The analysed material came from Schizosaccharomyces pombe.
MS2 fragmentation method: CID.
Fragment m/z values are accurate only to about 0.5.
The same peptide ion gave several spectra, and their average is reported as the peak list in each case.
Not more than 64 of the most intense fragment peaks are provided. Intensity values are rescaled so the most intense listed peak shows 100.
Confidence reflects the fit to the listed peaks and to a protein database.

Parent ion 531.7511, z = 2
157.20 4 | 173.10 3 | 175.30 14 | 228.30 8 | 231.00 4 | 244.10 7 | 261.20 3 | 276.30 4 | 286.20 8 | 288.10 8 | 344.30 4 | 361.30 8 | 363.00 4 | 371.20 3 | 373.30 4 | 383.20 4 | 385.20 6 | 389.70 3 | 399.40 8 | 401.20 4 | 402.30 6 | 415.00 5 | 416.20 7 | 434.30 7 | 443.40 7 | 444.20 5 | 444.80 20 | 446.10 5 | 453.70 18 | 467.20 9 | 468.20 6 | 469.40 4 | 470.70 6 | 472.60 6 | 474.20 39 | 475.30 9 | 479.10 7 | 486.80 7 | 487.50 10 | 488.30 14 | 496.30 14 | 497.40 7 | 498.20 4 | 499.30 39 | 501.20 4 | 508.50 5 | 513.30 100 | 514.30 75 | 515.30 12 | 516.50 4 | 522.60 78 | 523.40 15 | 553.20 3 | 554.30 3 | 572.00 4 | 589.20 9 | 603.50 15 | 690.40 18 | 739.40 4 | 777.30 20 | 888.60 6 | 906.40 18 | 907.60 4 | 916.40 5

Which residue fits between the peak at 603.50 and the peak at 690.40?
The separation is 86.90, consistent with serine (S) at residue mass 87.03.

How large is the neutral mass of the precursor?
1061.488 Da, which is the difference m/z − 1.00728 multiplied by 2.

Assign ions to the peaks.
{"157.20": "b2", "276.30": "y2", "286.20": "b3", "373.30": "b4", "444.80": "y8-H2O(2+)", "453.70": "y8(2+)", "474.20": "y4", "475.30": "y4 M+1", "522.60": "parent-H2O(2+)", "589.20": "b6", "603.50": "y5", "690.40": "y6", "777.30": "y7", "906.40": "y8", "907.60": "y8 M+1", "916.40": "b9"}

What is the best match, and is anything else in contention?
GVESSEPTEK [99%]

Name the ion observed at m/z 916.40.
The peak at m/z 916.40 is assigned to b9, which represents the first 9 residues (GVESSEPTE), charge 1+.

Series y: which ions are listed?
y2, y4, y5, y6, y7 and y8.

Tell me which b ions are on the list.
b2, b3, b4, b6 and b9.